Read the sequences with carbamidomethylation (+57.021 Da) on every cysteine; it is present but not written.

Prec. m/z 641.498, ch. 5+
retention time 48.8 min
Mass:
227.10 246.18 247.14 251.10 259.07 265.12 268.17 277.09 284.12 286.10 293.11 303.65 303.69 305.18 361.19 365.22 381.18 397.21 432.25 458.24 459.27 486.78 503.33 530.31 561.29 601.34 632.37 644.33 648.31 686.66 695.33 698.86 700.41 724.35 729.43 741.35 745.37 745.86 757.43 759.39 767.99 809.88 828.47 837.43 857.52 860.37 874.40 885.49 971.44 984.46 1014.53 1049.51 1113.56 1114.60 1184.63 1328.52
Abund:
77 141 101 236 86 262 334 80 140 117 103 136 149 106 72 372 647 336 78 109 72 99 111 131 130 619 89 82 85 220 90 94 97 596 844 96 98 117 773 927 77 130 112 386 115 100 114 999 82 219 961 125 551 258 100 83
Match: VFNPPADYNEDDYYQREDDKPETVKR
Confidence in the match: 0.90
PTMs: none
Chemical formula: C140H203N37O50
Calculated mass: 3202.4480 Da
Intensity explained: 15%
Bond coverage: 9 of 25
Taxon: Streptococcus mutans
Neutral mass: 3202.454 Da
Interpreted peaks: b2 = 247.14, b3 = 361.19, y6²⁺ = 365.22, b4 = 458.24, y8²⁺ = 486.78, y4 = 503.33, y5 = 632.37, y6 = 729.43, b7 = 741.35, y7 = 857.52

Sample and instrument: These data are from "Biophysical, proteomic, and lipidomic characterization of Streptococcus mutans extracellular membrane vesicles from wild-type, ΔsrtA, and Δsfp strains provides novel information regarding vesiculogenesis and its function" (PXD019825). The sample was taken from Streptococcus mutans serotype C. Recorded for this sample: material: cytoplasmic membrane; medium: Terleckyj defined medium; genotype: wild type. The sample was digested using trypsin. Spectrometer: Q Exactive HF.